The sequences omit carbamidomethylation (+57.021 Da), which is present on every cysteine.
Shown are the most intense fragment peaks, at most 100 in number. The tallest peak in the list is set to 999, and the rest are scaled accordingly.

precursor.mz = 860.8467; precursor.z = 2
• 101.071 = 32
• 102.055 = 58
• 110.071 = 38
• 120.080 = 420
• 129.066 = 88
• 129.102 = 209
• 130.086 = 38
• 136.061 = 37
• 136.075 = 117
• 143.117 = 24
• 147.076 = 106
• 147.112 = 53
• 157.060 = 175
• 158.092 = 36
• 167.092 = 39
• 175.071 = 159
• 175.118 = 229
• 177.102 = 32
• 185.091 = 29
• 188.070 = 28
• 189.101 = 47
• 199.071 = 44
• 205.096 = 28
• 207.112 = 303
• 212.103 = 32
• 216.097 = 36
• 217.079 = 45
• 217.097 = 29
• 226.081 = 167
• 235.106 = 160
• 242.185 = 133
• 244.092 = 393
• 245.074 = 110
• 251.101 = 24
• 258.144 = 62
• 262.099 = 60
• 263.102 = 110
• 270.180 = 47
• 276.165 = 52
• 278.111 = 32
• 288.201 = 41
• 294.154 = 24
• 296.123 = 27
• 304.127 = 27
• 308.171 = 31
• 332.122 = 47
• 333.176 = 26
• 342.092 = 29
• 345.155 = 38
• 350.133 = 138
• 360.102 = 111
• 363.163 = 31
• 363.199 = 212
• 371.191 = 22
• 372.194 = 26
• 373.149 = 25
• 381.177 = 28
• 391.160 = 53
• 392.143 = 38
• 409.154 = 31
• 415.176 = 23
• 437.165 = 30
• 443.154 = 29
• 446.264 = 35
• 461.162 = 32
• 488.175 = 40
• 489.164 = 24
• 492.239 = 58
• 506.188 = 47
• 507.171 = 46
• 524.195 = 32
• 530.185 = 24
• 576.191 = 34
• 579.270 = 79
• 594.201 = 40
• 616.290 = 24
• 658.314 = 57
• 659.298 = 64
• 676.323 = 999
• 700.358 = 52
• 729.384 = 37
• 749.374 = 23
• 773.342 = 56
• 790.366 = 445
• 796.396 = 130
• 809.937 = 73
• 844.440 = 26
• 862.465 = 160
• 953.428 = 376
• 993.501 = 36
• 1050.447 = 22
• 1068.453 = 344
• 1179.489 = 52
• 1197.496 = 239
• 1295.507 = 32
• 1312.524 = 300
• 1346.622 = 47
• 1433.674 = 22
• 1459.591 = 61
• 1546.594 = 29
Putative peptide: SSSFDEDYNPSESTR
How sure: confident, 99%
Lower-ranked matches: none in contention
Mods: none; Molecular formula: C70H101N19O32; Theoretical neutral mass: 1719.6860 Da; Bonds covered: 13 of 14; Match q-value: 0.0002; Neutral mass: 1719.679 Da
What each peak is: {"102.055": "imm E", "120.080": "imm F", "136.075": "imm Y", "147.076": "a2", "157.060": "b2-H2O", "158.092": "y1-NH3", "175.071": "b2", "175.118": "y1", "185.091": "int(PS)", "199.071": "int(SE-H2O)", "207.112": "int(SF-CO)", "212.103": "int(NP)", "217.079": "int(SE)", "217.097": "int(SF-H2O)", "235.106": "int(SF)", "244.092": "b3-H2O", "245.074": "int(DE)", "262.099": "b3", "263.102": "int(FD)", "276.165": "y2", "278.111": "int(YN)", "332.122": "int(SFD-H2O)", "342.092": "int(DED-H2O)", "350.133": "int(SFD)", "360.102": "int(DED)", "363.199": "y3", "391.160": "b4-H2O", "392.143": "int(FDE)", "437.165": "int(SSFD)", "492.239": "y4", "506.188": "b5-H2O", "507.171": "int(FDED)", "524.195": "b5", "579.270": "y5", "658.314": "y6-H2O", "659.298": "y6-NH3", "676.323": "y6", "773.342": "y7-NH3", "790.366": "y7", "953.428": "y8", "1050.447": "y9-H2O", "1068.453": "y9", "1179.489": "y10-H2O", "1197.496": "y10", "1295.507": "y11-NH3", "1312.524": "y11", "1459.591": "y12"}

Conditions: Cleaved with trypsin. Instrument: Q Exactive HF (fragmentation by HCD).